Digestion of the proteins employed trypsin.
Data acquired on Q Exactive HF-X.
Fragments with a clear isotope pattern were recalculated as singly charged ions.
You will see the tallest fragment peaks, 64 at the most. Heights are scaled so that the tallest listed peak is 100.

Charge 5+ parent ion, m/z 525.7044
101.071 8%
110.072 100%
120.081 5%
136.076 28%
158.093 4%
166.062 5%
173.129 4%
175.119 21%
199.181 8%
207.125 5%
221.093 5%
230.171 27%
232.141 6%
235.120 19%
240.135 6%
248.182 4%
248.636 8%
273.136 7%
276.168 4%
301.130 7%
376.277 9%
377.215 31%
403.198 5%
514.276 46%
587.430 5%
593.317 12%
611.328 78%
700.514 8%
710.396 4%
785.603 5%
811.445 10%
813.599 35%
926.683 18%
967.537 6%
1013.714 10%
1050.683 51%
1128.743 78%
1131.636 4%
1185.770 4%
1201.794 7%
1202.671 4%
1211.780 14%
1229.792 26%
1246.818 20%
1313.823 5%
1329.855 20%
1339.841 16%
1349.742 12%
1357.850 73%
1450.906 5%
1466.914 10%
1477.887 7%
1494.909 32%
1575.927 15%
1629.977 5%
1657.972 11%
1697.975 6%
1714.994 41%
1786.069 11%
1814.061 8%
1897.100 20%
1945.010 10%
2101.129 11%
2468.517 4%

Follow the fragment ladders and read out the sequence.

Precursor neutral mass is 2623.486 Da (m/z 525.7044, charge state 5+).

y series (read from the C-terminus; start 19.018, water plus a proton):
y1 175.119: +156.101 = R
y2 276.168: +101.049 = T
y3 377.215: +101.047 = T
y4 514.276: +137.061 = H
y5 611.328: +97.052 = P
y6 710.396: +99.068 = V
y7 811.445: +101.049 = T
y? 967.537: +156.092 = a gap that fits R, or G + V (order open)
Remaining mass between the last y ion and MH+: 1656.96 = an unassigned stretch

The b-ion series, read from the N-terminus, with a start of 1.007 (one proton):
b1 587.430: +586.423 = K(+229.16) with the terminal +229.16
b2 700.514: +113.084 = L/I
b3 813.599: +113.085 = L/I
b4 926.683: +113.084 = L/I
b5 1013.714: +87.031 = S
b6 1128.743: +115.029 = D
b7 1229.792: +101.049 = T
b8 1357.850: +128.058 = Q
b9 1494.909: +137.059 = H
b10 1657.972: +163.063 = Y
b11 1714.994: +57.022 = G
b12 1814.061: +99.067 = V

This spectrum was matched to (tmt)-K(tmt)LLISDTQHYGVTVPHTTR, which has a computed mass of 2623.485 Da. Telling L from I takes more than these masses.

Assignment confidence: confident
Peak identities: Imm-H (110.072); y5+ (611.328); b6+ (1128.743); b8+ (1357.850); y4+ (514.276); b11+ (1714.994); b3+ (813.599); b9+ (1494.909); y3+ (377.215); Imm-Y (136.076); whole tag (230.171); b7+ (1229.792); y1+ (175.119); b13-H2O+ (1897.100); a8+ (1329.855); internal PH (235.120); b4+ (926.683); b8-H2O+ (1339.841); b7-H2O+ (1211.780); y5-H2O+ (593.317); a12+ (1786.069); b10+ (1657.972); y7+ (811.445); a9+ (1466.914); b5+ (1013.714); b2+ (700.514); b12+ (1814.061); y4-H2O++ (248.636); Imm-Q (101.071); b9-NH3+ (1477.887); a7+ (1201.794); internal HY-CO (273.136); internal HY (301.130); y9+ (967.537); b11-NH3+ (1697.975); internal YG (221.093); b1+ (587.430); a10+ (1629.977); internal PH-CO (207.125); a3+ (785.603); y1-NH3+ (158.093); y2+ (276.168); y6+ (710.396)